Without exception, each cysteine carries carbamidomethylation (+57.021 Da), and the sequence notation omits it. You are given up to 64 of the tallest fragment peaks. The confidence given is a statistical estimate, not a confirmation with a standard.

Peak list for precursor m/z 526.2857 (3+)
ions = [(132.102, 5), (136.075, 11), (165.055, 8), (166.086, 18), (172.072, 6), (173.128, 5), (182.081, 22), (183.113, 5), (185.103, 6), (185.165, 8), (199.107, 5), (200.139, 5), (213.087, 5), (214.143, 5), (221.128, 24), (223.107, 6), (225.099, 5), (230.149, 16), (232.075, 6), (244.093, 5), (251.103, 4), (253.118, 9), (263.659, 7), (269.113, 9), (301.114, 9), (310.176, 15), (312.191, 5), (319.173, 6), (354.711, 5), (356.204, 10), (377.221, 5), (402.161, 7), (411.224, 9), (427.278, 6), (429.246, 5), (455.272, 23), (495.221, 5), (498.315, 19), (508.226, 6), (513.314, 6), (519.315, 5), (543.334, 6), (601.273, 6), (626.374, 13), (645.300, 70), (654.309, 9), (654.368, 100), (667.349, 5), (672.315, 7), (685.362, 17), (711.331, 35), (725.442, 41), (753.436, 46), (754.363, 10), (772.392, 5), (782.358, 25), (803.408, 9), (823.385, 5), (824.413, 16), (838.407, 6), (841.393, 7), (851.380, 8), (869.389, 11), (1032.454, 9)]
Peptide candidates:
1. ARQVAQVIGNETKY: 99%
Modified residues: none
Share of listed intensity explained: 48%
From protein: Mitochondrial carrier (mtch-1, H2KYJ5)
Protein positions: 169-182
Organism: Caenorhabditis elegans
Neutral mass: 1575.835 Da
Order taken from the database: A1-Q3, N10-E11
Ion assignments:
y1	182.081
y2	310.176
y3	411.224
y5	654.309
y6	711.331
y7	824.413
b3	356.204
b4	455.272
b5++	263.659
b6	654.368
b7	753.436
b7++	377.221
b6-NH3++	319.173
a4	427.278
a6	626.374
a7	725.442
internal-GNE	301.114
internal-GNET	402.161
immonium Y	136.075

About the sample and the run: Species of origin: Caenorhabditis elegans. The sample: strain: syp-4::ha(ie29); gfp::cosa-1(meIs8); genotype: HA-tagged SYP-4, GFP-tagged COSA-1; material: meiotic nuclei from germline; time: young adult (48 hours after L1); medium: peptone-enriched nematode growth medium with E. coli OP50; treatment: bait: anti-HA antibody (SYP-4::HA); extract: anti-HA immunoprecipitation, in-gel digestion. The proteins underwent chymotrypsin digestion.